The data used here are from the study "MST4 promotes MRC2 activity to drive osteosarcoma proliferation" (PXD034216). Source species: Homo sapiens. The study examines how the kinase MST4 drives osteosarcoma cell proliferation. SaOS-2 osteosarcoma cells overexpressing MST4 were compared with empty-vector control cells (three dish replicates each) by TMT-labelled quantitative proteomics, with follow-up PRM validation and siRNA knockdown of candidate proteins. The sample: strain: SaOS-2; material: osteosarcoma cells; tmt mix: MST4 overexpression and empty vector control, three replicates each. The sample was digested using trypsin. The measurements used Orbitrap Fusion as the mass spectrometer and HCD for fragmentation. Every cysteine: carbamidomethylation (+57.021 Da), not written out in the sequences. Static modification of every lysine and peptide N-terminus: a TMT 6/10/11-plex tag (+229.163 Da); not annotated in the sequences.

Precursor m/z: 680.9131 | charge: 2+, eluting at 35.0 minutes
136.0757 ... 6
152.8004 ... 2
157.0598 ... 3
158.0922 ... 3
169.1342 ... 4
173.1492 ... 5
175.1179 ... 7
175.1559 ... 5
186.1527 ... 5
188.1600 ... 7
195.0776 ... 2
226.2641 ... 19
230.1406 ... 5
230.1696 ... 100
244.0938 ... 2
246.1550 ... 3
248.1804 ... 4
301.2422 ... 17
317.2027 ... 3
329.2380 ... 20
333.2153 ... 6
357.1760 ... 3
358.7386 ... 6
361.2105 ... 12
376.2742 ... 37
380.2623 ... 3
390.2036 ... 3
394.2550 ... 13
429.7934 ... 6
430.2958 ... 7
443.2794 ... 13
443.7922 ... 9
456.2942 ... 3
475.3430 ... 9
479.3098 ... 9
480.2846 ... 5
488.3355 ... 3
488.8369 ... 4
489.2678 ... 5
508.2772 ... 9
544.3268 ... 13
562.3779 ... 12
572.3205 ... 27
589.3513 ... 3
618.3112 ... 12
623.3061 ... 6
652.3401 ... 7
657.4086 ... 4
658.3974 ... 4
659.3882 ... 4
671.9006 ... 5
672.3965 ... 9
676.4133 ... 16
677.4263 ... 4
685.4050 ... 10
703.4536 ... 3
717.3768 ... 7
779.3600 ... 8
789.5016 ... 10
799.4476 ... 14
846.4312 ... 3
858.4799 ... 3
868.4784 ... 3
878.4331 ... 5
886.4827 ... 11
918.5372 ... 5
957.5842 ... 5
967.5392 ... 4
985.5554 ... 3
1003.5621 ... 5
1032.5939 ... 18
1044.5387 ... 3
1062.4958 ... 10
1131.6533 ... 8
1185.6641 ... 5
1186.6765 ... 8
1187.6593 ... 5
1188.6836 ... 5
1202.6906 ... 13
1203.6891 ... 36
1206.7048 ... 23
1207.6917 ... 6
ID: VNELNSVK [0.99]
Mods: only the fixed ones | Elemental formula: C54[13C]8H107N13[15N]2O18 | Mass error: -0.8 ppm | Taxon: Homo sapiens | Observed mass: 1359.812 Da
Peak assignments: cleaved tag 230.1696, a1 301.2422, b1 329.2380, int. NEL 357.1760, y1 376.2742, b2 443.2794, y2 475.3430, y7-17^2 508.2772, a3 544.3268, y3 562.3779, b3 572.3205, a4 657.4086, y4-18 658.3974, y4-17 659.3882, p-18^2 671.9006, p-17^2 672.3965, y4 676.4133, b4 685.4050, y5 789.5016, b5 799.4476, a6 858.4799, b6-18 868.4784, b6 886.4827, y6 918.5372, b7-18 967.5392, b7 985.5554, y7 1032.5939